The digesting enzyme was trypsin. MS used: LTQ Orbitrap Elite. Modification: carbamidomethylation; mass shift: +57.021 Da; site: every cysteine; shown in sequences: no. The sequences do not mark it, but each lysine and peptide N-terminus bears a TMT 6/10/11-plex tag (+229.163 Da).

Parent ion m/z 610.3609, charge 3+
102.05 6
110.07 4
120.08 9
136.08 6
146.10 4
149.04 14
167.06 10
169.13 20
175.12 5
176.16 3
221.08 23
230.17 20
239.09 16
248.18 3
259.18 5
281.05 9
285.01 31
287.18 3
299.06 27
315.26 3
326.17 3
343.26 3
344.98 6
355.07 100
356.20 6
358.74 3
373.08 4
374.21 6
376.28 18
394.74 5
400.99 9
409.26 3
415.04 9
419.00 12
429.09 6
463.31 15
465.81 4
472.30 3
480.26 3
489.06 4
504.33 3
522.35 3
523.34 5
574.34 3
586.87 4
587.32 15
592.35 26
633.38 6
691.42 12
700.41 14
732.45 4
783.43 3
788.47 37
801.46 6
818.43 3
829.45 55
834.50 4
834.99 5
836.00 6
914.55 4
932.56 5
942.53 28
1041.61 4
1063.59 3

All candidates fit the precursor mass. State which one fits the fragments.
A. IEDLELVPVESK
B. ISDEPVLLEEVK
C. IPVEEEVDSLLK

A, i.e. IEDLELVPVESK. The number of matched b and y ions is 13 for A, 3 for B and 2 for C.

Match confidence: 0.99
Assignments: immonium E 102.05, cleaved tag 230.17, a1 315.26, int(PVE) 326.17, b1 343.26, y1 376.28, y5++ 394.74, y2 463.31, b2 472.30, y3-H2O 574.34, b3 587.32, y3 592.35, y4 691.42, b4 700.41, y5 788.47, a5 801.46, b5 829.45, a6 914.55, b6 942.53, b7 1041.61